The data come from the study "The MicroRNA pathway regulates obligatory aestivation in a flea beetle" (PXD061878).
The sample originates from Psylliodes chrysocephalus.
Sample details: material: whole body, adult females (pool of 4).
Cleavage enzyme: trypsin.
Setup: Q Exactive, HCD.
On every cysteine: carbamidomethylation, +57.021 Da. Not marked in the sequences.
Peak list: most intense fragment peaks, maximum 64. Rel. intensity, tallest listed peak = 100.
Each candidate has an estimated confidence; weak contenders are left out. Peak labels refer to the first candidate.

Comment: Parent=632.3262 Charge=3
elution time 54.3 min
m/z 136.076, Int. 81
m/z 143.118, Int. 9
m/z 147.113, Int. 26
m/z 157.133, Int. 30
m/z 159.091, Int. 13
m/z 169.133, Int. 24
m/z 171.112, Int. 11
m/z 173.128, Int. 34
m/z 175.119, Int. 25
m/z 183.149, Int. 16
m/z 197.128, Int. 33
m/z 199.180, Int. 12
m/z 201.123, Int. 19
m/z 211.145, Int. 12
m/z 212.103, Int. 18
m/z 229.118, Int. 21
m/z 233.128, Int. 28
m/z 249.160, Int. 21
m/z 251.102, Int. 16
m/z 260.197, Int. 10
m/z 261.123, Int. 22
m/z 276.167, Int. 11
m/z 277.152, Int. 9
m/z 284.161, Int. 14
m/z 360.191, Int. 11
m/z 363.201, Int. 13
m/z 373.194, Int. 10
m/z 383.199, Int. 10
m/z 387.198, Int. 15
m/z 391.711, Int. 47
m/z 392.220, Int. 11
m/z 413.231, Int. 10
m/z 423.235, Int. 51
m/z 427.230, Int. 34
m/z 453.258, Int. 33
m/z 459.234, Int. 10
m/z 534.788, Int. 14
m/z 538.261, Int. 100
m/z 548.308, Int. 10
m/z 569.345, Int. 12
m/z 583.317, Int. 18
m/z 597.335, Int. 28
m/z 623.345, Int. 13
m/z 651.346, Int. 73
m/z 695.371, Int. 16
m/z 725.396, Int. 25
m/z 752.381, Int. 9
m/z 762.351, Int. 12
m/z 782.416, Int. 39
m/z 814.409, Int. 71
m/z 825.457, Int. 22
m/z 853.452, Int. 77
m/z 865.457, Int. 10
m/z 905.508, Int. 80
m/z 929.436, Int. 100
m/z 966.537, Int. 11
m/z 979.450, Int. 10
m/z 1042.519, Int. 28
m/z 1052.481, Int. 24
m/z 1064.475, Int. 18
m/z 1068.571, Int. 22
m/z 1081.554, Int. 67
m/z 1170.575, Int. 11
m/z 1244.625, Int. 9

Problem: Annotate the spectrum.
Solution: y1 +R at 175.119, y2 +T at 276.167, y3 +F at 423.235, y4 +D at 538.261, y5 +I at 651.346, y6 +Y at 814.409, y7 +D at 929.436, y8 +L at 1042.519, y10 +GA at 1170.575, b3 +TER at 387.198, b5 +PI at 597.335, b6 +Q at 725.396, b6^2+ at 363.201, b7 +G at 782.416, b7^2+ at 391.711, b8 +A at 853.452, b8^2+ at 427.230, b9 +L at 966.537, b10 +D at 1081.554, b11 +Y at 1244.625, y4-17^2+ at 261.123, b7-17^2+ at 383.199, a8 at 825.457, internal-PI-28 at 183.149, internal-LD-28 at 201.123, internal-PI at 211.145, internal-LD at 229.118, internal-YI-28 at 249.160, internal-YI at 277.152, imm(Y) at 136.076

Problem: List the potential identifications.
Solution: TERPIQGALDYIDFTR
Posterior probability: 0.99

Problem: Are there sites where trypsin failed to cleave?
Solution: Missed sites: 0.

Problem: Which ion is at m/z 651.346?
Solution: The identity of the m/z 651.346 peak is y5: the last 5 residues (IDFTR), charge 1+.

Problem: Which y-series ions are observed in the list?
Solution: y1, y2, y3, y4, y5, y6, y7, y8 and y10.

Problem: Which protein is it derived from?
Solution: Spectrin alpha chain (PSYICH_LOCUS6512, A0A9P0G8J2), residues 2395 to 2410.